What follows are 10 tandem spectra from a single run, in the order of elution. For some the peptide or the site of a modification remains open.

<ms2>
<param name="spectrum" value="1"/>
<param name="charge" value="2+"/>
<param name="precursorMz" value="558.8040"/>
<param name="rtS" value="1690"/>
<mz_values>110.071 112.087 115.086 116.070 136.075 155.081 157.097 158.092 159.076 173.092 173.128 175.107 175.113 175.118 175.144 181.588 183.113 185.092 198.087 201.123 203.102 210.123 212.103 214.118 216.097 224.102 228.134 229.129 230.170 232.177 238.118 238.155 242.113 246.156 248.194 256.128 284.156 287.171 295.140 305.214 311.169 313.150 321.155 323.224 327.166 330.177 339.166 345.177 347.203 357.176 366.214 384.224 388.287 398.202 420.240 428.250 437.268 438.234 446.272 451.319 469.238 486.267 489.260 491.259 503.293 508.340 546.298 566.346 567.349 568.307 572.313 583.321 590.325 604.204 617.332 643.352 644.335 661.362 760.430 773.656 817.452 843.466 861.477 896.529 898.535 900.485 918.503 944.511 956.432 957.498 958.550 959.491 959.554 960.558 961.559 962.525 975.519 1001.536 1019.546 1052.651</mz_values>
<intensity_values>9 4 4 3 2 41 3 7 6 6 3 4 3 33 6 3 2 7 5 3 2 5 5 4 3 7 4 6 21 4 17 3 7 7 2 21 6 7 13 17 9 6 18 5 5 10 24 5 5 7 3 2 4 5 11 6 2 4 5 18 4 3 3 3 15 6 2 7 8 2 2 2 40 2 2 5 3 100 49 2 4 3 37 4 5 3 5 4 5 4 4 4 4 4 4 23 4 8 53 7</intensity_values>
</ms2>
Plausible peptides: no peptide assigned

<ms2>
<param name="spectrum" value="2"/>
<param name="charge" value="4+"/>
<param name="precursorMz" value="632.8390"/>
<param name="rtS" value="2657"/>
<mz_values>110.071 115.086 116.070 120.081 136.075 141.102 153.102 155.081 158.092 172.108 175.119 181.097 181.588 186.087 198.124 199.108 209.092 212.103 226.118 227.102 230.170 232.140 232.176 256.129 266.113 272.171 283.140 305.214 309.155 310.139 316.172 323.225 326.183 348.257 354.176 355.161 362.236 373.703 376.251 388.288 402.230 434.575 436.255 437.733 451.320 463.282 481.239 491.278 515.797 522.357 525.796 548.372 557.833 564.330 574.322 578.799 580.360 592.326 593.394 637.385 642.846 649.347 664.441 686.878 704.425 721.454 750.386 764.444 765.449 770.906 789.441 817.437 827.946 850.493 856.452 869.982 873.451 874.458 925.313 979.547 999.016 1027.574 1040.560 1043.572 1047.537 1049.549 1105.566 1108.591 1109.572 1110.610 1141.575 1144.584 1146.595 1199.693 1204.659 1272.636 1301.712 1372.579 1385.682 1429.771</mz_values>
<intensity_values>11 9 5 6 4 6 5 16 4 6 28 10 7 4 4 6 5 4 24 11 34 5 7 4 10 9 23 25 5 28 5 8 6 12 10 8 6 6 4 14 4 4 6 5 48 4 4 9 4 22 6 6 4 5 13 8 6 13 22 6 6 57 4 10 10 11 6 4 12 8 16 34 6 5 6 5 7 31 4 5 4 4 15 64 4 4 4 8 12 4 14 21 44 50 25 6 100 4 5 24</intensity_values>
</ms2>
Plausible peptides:
- [+304.2071]-GETGPAGPQGAPGPAGEEGK[+304.2071]R (99%)
Formula: C95[13C]14H176N28[15N]4O36 | Bond coverage: 15 of 20 | Organism: Mus musculus | Residues whose order the peaks leave open: P5-A6, P8-Q9, G16-E18, G19-K20
Peak assignments: 175.119 is y1 | 664.441 is y3 | 979.547 is y6 | 525.796 is y7^2 | 574.322 is y8^2 | 1204.659 is y9 | 1301.712 is y10 | 434.575 is y10^3 | 686.878 is y11^2 | 1429.771 is y12 | 827.946 is y14^2 | 856.452 is y15^2 | 362.236 is b1 | 491.278 is b2 | 592.326 is b3 | 649.347 is b4 | 817.437 is b6 | 874.458 is b7 | 158.092 is y1-NH3 | 642.846 is y10-NH3^2 | 770.906 is y13-NH3^2 | 463.282 is a2 | 564.330 is a3 | 789.441 is a6 | 226.118 is GPA internal | 256.129 is TGP internal | 283.140 is GPQ internal | 354.176 is AGPQ internal | 355.161 is PAGE internal | 305.214 is tag ion

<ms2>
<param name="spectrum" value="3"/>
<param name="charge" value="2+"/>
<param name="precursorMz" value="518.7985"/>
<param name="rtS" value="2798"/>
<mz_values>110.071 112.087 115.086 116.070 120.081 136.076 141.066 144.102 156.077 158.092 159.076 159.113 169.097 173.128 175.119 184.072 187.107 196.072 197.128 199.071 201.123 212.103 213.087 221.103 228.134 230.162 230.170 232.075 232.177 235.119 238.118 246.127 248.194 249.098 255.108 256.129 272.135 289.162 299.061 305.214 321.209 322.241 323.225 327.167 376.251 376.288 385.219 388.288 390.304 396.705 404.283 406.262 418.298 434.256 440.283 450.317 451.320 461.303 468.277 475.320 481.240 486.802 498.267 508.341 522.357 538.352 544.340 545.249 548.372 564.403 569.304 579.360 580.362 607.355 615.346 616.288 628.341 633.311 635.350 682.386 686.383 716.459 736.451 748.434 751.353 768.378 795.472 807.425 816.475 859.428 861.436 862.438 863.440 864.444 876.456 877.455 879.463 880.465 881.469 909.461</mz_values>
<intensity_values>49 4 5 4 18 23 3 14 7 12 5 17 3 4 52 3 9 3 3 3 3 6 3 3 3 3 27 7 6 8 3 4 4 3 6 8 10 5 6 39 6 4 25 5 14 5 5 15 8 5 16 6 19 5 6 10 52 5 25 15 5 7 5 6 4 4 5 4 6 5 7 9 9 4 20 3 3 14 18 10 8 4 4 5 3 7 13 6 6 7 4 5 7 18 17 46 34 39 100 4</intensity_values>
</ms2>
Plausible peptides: no confident match

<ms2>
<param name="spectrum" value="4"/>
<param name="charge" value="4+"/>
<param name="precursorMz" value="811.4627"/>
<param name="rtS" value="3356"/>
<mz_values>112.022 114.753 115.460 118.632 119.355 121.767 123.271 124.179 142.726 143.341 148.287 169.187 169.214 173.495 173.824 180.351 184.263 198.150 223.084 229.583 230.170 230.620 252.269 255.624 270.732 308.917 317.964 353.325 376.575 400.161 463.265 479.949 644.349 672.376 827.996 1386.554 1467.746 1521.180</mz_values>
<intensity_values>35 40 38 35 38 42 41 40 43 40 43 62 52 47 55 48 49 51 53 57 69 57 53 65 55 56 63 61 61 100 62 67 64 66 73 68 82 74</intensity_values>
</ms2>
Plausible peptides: no confident match

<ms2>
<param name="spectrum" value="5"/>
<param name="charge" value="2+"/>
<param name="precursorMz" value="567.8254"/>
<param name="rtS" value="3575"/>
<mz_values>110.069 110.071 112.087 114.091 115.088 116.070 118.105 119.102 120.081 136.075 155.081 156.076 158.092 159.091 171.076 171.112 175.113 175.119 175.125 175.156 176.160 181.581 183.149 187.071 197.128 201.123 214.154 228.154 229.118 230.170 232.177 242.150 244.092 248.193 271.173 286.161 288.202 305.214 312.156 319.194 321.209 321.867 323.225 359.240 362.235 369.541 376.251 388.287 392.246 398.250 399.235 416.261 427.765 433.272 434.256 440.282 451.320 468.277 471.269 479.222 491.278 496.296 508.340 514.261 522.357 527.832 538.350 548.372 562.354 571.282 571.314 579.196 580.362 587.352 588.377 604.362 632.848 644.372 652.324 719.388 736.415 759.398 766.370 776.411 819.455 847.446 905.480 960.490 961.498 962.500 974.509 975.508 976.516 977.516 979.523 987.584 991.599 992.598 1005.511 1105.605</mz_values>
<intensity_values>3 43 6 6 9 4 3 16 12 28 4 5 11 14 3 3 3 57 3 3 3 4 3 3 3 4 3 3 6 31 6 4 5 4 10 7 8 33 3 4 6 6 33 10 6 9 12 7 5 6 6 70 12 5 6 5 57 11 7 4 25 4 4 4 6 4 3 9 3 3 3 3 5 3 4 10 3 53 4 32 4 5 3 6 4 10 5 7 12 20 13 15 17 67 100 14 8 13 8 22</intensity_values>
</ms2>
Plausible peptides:
- [+304.2071]-ADLDQLR (85%)
Formula: C42[13C]7H84N12[15N]2O16 | Bond coverage: 6 of 6 | Organism: Mus musculus | Residues whose order the peaks leave open: none
Peak assignments: 175.119 is y1 | 288.202 is y2 | 416.261 is y3 | 644.372 is y5 | 759.398 is y6 | 376.251 is b1 | 491.278 is b2 | 604.362 is b3 | 719.388 is b4 | 847.446 is b5 | 158.092 is y1-NH3 | 271.173 is y2-NH3 | 398.250 is y3-H2O | 399.235 is y3-NH3 | 514.261 is y4-NH3 | 819.455 is a5 | 112.087 is R-NH3 immonium | 305.214 is tag ion

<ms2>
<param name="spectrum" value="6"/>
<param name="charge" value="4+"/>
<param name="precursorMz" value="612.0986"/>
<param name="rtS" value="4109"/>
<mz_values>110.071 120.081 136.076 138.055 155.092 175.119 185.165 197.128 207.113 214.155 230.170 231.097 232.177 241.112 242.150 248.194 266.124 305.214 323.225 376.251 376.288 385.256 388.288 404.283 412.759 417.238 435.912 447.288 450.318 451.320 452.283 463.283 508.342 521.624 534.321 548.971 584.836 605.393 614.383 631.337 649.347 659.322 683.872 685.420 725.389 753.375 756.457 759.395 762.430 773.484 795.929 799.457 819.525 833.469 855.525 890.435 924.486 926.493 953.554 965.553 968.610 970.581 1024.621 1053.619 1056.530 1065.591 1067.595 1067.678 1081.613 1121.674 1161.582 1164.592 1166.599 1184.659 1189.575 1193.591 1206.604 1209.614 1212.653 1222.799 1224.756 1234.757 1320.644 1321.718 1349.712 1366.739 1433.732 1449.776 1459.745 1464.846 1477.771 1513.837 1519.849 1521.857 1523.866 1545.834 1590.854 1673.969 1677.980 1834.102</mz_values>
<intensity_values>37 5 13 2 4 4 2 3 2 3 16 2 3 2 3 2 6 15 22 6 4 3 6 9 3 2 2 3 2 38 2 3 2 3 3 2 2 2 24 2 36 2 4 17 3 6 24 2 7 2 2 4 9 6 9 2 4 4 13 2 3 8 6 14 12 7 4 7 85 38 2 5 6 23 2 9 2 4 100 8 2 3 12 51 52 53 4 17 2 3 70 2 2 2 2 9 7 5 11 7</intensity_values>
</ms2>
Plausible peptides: unassigned

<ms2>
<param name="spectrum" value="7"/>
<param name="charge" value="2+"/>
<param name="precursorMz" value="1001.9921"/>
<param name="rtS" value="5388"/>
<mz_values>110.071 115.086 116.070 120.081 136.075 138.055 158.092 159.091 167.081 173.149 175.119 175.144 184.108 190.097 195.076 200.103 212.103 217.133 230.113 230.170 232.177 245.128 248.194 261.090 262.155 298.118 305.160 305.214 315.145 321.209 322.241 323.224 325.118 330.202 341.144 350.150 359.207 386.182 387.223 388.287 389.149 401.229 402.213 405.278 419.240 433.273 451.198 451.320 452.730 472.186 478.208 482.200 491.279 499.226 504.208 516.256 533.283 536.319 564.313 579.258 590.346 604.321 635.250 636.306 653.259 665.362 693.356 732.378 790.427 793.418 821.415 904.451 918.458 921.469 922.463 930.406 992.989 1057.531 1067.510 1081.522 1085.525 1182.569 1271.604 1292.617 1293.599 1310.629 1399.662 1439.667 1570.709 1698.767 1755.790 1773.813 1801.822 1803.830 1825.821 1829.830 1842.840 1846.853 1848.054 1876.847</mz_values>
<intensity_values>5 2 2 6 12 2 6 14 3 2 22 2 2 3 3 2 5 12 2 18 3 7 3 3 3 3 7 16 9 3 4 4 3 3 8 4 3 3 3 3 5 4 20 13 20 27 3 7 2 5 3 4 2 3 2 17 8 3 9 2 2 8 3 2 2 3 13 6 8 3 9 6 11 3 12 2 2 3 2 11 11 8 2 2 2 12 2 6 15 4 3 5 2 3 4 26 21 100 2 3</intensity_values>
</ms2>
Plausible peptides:
- [+304.2071]-QMEQTYWQANPFR (99%)
Formula: C84[13C]7H132N22[15N]2O25S | Bond coverage: 11 of 12 | Residues whose order the peaks leave open: P11-F12
Peak assignments: 175.119 is y1 | 419.240 is y3 | 533.283 is y4 | 604.321 is y5 | 732.378 is y6 | 918.458 is y7 | 1081.522 is y8 | 1182.569 is y9 | 1310.629 is y10 | 1439.667 is y11 | 1570.709 is y12 | 433.273 is b1 | 564.313 is b2 | 693.356 is b3 | 821.415 is b4 | 922.463 is b5 | 1085.525 is b6 | 1271.604 is b7 | 1399.662 is b8 | 158.092 is y1-NH3 | 305.160 is y2-NH3 | 401.229 is y3-H2O | 402.213 is y3-NH3 | 516.256 is y4-NH3 | 1292.617 is y10-H2O | 1293.599 is y10-NH3 | 904.451 is b5-H2O | 1067.510 is b6-H2O | 405.278 is a1 | 536.319 is a2 | 665.362 is a3 | 793.418 is a4 | 1057.531 is a6 | 992.989 is p-H2O^2 | 184.108 is NP-CO internal | 200.103 is QA internal | 212.103 is NP internal | 217.133 is PF-CO internal | 230.113 is QT internal | 245.128 is PF internal | 261.090 is ME internal | 315.145 is WQ internal | 350.150 is YW internal | 386.182 is WQA internal | 389.149 is MEQ internal | 451.198 is TYW internal | 478.208 is YWQ internal | 579.258 is QTYW internal | 120.081 is F immonium | 136.075 is Y immonium | 159.091 is W immonium | 305.214 is tag ion

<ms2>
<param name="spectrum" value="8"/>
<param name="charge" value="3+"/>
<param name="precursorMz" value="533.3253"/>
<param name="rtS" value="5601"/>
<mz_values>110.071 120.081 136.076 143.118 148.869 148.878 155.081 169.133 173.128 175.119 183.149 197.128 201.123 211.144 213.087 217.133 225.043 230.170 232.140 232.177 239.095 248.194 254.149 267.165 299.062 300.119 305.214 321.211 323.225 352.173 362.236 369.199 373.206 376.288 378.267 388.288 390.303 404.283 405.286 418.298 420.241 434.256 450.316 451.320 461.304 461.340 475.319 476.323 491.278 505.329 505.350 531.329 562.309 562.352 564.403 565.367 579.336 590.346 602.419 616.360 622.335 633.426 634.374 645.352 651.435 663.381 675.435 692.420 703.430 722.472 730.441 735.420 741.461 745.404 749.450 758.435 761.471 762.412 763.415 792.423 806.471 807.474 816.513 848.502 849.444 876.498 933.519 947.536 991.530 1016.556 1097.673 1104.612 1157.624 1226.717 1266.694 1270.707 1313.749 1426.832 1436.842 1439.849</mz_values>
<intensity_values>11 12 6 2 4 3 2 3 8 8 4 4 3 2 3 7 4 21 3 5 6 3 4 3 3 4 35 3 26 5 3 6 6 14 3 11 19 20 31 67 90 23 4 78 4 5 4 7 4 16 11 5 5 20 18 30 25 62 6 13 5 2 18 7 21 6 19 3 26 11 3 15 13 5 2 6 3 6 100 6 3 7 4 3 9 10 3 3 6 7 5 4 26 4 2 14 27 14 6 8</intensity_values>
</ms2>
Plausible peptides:
- [+304.2071]-IDTEIASLK[+304.2071] (95%)
Formula: C59[13C]14H126N12[15N]4O22 | Bond coverage: 7 of 8 | Organism: Mus musculus | Residues whose order the peaks leave open: D2-T3
Peak assignments: 451.320 is y1 | 564.403 is y2 | 651.435 is y3 | 722.472 is y4 | 418.298 is b1 | 634.374 is b3 | 763.415 is b4 | 876.498 is b5 | 947.536 is b6 | 633.426 is y3-H2O | 616.360 is b3-H2O | 745.404 is b4-H2O | 1016.556 is b7-H2O | 390.303 is a1 | 505.329 is a2 | 735.420 is a4 | 848.502 is a5 | 305.214 is tag ion

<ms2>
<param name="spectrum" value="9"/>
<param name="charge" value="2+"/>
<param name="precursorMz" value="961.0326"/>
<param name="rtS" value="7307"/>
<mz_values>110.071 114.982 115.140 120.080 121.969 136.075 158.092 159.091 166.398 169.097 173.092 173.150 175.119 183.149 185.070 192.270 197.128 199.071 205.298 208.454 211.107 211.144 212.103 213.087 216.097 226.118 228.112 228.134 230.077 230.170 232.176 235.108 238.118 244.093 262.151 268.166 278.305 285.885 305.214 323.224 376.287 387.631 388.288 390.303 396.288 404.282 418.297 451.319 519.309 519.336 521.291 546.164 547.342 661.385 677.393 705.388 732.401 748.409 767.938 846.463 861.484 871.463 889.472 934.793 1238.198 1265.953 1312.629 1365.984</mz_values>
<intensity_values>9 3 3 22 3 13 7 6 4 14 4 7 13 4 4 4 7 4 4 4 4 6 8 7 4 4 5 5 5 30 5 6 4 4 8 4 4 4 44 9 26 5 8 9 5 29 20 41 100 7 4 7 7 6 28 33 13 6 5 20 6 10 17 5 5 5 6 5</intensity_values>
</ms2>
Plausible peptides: unassigned

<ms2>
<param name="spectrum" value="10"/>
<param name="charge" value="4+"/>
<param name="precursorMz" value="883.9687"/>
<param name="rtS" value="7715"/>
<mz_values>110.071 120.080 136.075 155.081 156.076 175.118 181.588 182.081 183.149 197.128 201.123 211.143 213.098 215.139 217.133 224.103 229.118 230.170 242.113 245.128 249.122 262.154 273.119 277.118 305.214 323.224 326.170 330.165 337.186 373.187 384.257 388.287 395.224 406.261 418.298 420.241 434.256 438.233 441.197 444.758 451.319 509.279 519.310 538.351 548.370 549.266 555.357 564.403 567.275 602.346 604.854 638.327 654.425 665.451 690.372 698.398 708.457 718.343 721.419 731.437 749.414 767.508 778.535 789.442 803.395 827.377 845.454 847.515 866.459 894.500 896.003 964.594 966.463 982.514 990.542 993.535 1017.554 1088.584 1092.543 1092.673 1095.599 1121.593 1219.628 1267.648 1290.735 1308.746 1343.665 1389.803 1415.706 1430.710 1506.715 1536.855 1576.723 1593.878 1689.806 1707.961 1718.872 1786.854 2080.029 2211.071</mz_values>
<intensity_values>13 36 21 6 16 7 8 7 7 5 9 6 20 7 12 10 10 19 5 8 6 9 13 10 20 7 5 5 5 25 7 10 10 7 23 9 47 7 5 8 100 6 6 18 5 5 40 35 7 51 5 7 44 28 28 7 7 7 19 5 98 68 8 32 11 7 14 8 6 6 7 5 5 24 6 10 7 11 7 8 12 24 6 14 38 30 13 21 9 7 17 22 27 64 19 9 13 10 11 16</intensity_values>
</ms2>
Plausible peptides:
- [+304.2071]-EPAFPFQPGSITEVC[+57.0215]ITFDQADLTIK[+304.2071] (90%)
Formula: C149[13C]14H252N32[15N]4O48S | Bond coverage: 10 of 25 | Organism: Mus musculus | Residues whose order the peaks leave open: P2-A3, P5-F6, P8-Q20, A21-D22
Peak assignments: 451.319 is y1 | 564.403 is y2 | 665.451 is y3 | 778.535 is y4 | 964.594 is y6 | 434.256 is b1 | 602.346 is b3 | 749.414 is b4 | 993.535 is b6 | 1121.593 is b7 | 406.261 is a1 | 721.419 is a4 | 224.103 is PGS-H2O internal | 242.113 is PGS internal | 330.165 is TEV internal | 373.187 is PFQ internal | 120.080 is F immonium | 305.214 is tag ion

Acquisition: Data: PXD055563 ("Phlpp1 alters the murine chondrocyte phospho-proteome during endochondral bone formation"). The specimen is from Mus musculus. Sample conditions: material: chondrocytes; extract: total protein (unenriched); fraction: 06. Digestion protease: trypsin. The instrument was Orbitrap Fusion Lumos.